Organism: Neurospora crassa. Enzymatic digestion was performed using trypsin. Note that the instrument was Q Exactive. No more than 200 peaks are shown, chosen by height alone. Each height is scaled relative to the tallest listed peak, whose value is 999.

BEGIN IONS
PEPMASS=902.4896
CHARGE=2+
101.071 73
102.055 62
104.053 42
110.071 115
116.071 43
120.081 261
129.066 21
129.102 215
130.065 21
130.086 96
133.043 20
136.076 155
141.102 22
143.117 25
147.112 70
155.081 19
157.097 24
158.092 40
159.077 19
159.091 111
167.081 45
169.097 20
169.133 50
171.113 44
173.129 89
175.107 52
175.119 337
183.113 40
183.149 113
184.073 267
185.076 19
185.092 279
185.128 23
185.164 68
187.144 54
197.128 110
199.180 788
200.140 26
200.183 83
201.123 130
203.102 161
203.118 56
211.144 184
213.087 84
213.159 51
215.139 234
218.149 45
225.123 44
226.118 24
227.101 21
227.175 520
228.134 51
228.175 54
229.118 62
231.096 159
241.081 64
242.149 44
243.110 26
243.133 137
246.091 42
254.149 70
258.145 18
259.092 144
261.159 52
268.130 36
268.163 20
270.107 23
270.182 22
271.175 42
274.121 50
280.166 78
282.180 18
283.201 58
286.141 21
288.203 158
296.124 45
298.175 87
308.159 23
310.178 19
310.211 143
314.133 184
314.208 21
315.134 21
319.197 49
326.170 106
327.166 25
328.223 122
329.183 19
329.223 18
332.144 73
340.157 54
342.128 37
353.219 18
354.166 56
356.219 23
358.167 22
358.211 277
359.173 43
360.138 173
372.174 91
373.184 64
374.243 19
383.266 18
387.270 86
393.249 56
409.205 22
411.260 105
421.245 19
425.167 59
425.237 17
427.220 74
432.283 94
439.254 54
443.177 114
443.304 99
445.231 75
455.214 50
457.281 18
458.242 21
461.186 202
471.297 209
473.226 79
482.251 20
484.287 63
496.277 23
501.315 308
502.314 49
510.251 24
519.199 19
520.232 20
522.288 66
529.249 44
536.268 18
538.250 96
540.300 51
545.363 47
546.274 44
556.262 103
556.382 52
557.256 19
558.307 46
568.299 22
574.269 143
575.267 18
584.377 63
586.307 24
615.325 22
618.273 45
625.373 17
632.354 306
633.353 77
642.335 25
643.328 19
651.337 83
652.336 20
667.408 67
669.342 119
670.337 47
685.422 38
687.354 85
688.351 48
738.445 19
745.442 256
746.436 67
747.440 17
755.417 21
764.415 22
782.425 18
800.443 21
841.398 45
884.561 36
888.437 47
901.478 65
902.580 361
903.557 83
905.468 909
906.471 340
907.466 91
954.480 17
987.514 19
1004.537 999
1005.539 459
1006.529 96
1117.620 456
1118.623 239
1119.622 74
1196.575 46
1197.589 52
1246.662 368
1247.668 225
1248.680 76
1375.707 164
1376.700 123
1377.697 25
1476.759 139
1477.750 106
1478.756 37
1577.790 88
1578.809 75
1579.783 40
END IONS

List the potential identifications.
LLTTEEIVC[Carbamidomethyl]LMNVLR (99%)

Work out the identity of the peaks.
mz,ion
175.119,y1
288.203,y2
387.270,y3
501.315,y4
632.354,y5
745.442,y6
905.468,y7
1004.537,y8
1117.620,y9
1246.662,y10
1375.707,y11
1476.759,y12
1577.790,y13
227.175,b2
328.223,b3
558.307,b5
687.354,b6
800.443,b7
158.092,y1-17
271.175,y2-17
484.287,y4-17
615.325,y5-17
888.437,y7-17
987.514,y8-17
310.211,b3-18
411.260,b4-18
540.300,b5-18
669.342,b6-18
782.425,b7-18
199.180,a2
175.107,internal TT-28
185.092,internal TT-18
185.164,internal IV-28
187.144,internal LT-28
197.128,internal LT-18
203.102,internal TT
213.087,internal TE-18
213.159,internal IV
215.139,internal LT
225.123,internal EI-18
231.096,internal TE
241.081,internal EE-18
243.133,internal EI
246.091,internal MN
259.092,internal EE
274.121,internal C[Carbamidomethyl]L
314.133,internal TTE-18
332.144,internal TTE
342.128,internal TEE-18
354.166,internal EEI-18
359.173,internal LMN
360.138,internal TEE
372.174,internal EEI
445.231,internal LTTE
458.242,internal LMNV
461.186,internal TTEE
473.226,internal TEEI
102.055,imm E
104.053,imm M
133.043,imm C(cam)
200.183,a2 iso1
315.134,internal TTE-18 iso1
329.223,b3 iso1
502.314,y4 iso1
633.353,y5 iso1
688.351,b6 iso1
906.471,y7 iso1
1005.539,y8 iso1
1118.623,y9 iso1
1119.622,y9 iso2
1247.668,y10 iso1
1248.680,y10 iso2
1376.700,y11 iso1
1377.697,y11 iso2
1477.750,y12 iso1
1478.756,y12 iso2